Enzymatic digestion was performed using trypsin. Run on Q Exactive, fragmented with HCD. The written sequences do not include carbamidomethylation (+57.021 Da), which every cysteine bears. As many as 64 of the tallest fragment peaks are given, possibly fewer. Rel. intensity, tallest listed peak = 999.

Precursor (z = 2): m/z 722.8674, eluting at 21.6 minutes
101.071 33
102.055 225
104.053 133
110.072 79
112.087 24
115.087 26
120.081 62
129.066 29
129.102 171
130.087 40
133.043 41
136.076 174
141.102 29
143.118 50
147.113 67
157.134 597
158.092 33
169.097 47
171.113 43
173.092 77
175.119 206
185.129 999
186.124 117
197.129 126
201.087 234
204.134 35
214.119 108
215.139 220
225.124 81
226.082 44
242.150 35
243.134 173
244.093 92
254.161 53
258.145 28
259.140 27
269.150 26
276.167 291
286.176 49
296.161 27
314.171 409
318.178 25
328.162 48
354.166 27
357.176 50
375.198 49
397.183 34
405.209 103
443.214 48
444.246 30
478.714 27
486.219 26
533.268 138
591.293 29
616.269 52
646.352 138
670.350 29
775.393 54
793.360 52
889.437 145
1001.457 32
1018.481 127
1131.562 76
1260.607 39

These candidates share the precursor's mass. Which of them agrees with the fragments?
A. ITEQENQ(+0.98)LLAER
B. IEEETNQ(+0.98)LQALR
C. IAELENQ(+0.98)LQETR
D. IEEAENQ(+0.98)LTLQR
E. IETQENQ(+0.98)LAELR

C: IAELENQ(+0.98)LQETR. For the b and y ions, the match counts are 3 for A, 2 for B, 12 for C, 3 for D and 2 for E.

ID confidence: 0.98
Annotation: b2 185.129; a2 157.134; b3 314.171; y2 276.167; AE internal 201.087; imm. E 102.055; EL-CO internal 215.139; y1 175.119; EL internal 243.134; y7 889.437; y5 646.352; y4 533.268; y8 1018.481; y3 405.209; EN internal 244.093; EL-H2O internal 225.124; AE-CO internal 173.092; y9 1131.562; y6 775.393; LEN internal 357.176; a3 286.176; AELE internal 443.214; EN-H2O internal 226.082; y10 1260.607; LQ internal 242.150; y1-NH3 158.092; imm. Q 101.071; y8-NH3 1001.457; y2-NH3 259.140; b3-H2O 296.161; ELEN internal 486.219; imm. R-NH3 112.087